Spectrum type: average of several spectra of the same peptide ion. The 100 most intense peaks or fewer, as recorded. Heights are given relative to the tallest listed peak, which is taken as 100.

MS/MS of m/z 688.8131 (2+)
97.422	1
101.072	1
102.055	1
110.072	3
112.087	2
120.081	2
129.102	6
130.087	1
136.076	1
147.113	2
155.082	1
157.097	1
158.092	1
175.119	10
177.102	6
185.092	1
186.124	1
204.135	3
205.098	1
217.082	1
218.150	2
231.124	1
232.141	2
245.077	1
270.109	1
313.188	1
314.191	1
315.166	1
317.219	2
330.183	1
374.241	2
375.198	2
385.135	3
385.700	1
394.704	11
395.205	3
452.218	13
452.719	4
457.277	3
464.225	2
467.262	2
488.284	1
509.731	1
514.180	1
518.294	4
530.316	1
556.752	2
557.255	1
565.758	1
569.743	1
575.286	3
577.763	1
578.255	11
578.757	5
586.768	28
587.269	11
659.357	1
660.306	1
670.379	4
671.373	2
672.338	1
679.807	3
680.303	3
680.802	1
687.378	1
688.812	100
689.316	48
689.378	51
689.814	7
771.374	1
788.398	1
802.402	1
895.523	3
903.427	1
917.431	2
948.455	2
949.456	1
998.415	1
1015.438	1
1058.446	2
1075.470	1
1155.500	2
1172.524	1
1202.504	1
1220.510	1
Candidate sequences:
1. GFPGDDEEAQRR (99%)
Molecular formula: C56H85N19O22; Calculated monoisotopic mass: 1375.6117 Da; Explained intensity: 70%; Cleavages seen: 9 of 11
Ion assignments: 688.812 = precursor(2+), 689.316 = precursor(2+)+i, 586.768 = y10(2+), 452.218 = y7(2+), 578.255 = y10-17(2+), 587.269 = y10(2+)+i, 394.704 = y6(2+), 175.119 = y1, 689.814 = precursor(2+)+2i, 177.102 = a2, 578.757 = y10-17(2+)+i, 452.719 = y7(2+)+i, 680.303 = precursor-17(2+), 679.807 = precursor-18(2+), 395.205 = y6(2+)+i, 385.135 = int. PGDD, 120.081 = imm(F), 1155.500 = y10-17, 1058.446 = y9-17, 112.087 = imm(R-17), 270.109 = int. PGD, 530.316 = y4, 1202.504 = b11, 788.398 = y6, 680.802 = precursor-17(2+)+i, 660.306 = y11(2+), 245.077 = int. DE, 1172.524 = y10, 205.098 = b2, 101.072 = imm(Q), 577.763 = y10-18(2+), 102.055 = imm(E), 771.374 = y6-17, 509.731 = y8(2+), 155.082 = int. PG, 659.357 = y5, 385.700 = y6-18(2+), 514.180 = int. PGDDE, 158.092 = y1-17, 217.082 = int. DE-28, 903.427 = y7, 1075.470 = y9

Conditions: Derived from Escherichia coli. Method used for fragmentation: HCD.